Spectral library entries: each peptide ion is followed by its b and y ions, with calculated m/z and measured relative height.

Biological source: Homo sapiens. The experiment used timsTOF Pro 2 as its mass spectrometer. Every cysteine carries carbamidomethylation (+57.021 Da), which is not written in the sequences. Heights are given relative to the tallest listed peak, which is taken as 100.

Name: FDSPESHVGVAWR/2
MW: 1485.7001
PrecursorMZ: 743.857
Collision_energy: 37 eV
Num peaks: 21
263.10 35 b2
350.13 34 b3
361.20 30 y2
432.24 66 y3
447.19 34 b4
531.30 27 y4
576.23 44 b5
588.33 90 y5
663.26 30 b6
687.39 30 y6
800.32 57 b7
824.45 51 y7
899.39 100 b8
911.48 75 y8
956.41 30 b9
1040.53 68 y9
1055.48 20 b10
1126.52 23 b11
1137.58 44 y10
1224.61 7 y11
1312.60 28 b12

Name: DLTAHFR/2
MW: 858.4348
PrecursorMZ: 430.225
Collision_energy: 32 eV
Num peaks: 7
322.19 70 y2
330.17 49 b3
459.25 65 y3
530.28 100 y4
631.33 42 y5
685.33 17 b6
744.42 30 y6

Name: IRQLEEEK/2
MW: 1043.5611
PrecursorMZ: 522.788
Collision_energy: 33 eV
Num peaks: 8
398.25 62 b3
405.20 45 y3
511.34 82 b4
534.24 100 y4
640.38 74 b5
769.42 30 b6
775.38 53 y6
898.46 63 b7

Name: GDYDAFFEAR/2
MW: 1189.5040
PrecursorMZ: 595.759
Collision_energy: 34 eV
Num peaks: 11
246.16 34 y2
336.12 36 b3
375.20 7 y3
451.15 40 b4
522.18 43 b5
522.27 64 y4
669.25 25 b6
669.34 16 y5
740.37 94 y6
855.40 100 y7
1018.46 40 y8

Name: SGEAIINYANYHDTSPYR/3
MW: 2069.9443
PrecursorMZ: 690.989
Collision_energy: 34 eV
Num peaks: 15
274.10 54 b3
345.14 31 b4
438.20 100 y7(2+)
458.22 66 b5
623.31 45 y5
693.81 59 y11(2+)
738.34 40 y6
750.83 60 y12(2+)
775.35 89 b14(2+)
863.91 57 y14(2+)
875.40 19 y7
1038.46 35 y8
1152.51 53 y9
1223.54 18 y10
1386.61 36 y11

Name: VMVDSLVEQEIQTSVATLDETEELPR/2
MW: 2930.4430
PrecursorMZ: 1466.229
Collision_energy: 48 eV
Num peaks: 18
272.17 38 y2
385.26 11 y3
514.30 100 y4
645.33 71 b6
744.39 74 y6
744.40 36 b7
873.43 21 y7
873.44 65 b8
988.46 24 y8
1001.50 28 b9
1101.54 59 y9
1130.54 79 b10
1202.59 45 y10
1243.62 36 b11
1273.63 31 y11
1371.68 48 b12
1459.73 68 y13
1560.78 61 y14

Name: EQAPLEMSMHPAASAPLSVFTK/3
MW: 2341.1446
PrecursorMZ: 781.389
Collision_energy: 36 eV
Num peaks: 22
258.11 33 b2
329.15 8 b3
395.23 21 y3
475.27 39 y9(2+)
494.30 38 y4
581.33 22 y5
594.83 29 y12(2+)
663.36 23 y13(2+)
772.40 25 y15(2+)
791.47 28 y7
799.37 15 b7
837.92 32 y16(2+)
902.44 54 y17(2+)
949.54 21 y9
958.98 24 y18(2+)
1007.51 100 y19(2+)
1020.57 9 y10
1043.03 25 y20(2+)
1091.61 15 y11
1154.50 15 b10
1188.66 12 y12
1325.72 9 y13

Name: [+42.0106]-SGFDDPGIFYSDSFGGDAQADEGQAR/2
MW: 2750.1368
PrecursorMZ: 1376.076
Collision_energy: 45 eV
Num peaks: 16
374.21 62 y3
431.24 44 y4
564.19 54 b5
675.31 18 y6
718.27 36 b7
746.34 100 y7
831.35 94 b8
874.40 29 y8
945.44 77 y9
978.42 88 b9
1117.49 53 y11
1141.48 56 b10
1174.51 40 y12
1228.52 21 b11
1321.58 79 y13
1610.67 39 y16

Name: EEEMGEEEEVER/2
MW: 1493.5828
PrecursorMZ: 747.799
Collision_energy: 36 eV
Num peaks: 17
259.09 23 b2
304.16 38 y2
388.14 100 b3
403.23 24 y3
532.27 33 y4
576.20 25 b5
661.32 35 y5
705.24 33 b6
790.36 20 y6
834.28 19 b7
919.40 27 y7
963.32 19 b8
976.42 46 y8
1092.37 21 b9
1107.46 29 y9
1236.50 20 y10
1365.55 5 y11